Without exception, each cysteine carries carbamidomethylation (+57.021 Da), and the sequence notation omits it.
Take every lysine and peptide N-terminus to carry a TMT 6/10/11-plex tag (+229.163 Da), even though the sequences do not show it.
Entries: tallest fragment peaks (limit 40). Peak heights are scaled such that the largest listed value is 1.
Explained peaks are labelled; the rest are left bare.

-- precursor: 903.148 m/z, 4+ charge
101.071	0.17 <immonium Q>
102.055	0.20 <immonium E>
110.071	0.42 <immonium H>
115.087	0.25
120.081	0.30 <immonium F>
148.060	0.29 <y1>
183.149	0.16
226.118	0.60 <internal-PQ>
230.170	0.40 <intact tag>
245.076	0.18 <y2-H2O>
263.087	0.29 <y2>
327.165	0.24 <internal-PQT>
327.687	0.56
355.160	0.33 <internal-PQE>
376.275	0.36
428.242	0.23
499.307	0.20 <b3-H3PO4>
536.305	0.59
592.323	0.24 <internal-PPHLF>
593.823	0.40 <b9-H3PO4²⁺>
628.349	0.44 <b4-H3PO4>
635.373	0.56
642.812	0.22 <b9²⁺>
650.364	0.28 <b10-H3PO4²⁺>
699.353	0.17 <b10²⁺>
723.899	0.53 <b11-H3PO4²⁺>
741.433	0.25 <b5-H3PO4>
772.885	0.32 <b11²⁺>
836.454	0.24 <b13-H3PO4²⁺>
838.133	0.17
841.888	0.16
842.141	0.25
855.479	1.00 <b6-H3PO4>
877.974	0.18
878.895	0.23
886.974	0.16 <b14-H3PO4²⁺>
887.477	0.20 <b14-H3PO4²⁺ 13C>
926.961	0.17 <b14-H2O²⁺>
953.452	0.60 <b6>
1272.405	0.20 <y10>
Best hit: SIS(+79.97)EINPPHLFPQTPQEITHCHDEDDDE 65% or S(+79.97)ISEINPPHLFPQTPQEITHCHDEDDDE 25%
The site of the modification is ambiguous.
Protein match: Cytosolic purine 5'-nucleotidase (nt5c2a, A0A8M2B3I7); Protein positions: 540-567; Neutral mass: 3608.563 Da

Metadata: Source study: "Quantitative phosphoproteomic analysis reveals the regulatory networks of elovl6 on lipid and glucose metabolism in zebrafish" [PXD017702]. The sample under study is from Danio rerio. Recorded for this sample: material: liver; extract: IMAC phosphopeptide enrichment; tmt mix: wild type and elovl6 knockout livers. Peptides were generated by digestion with trypsin. MS/MS on Q Exactive Plus, fragmentation by HCD.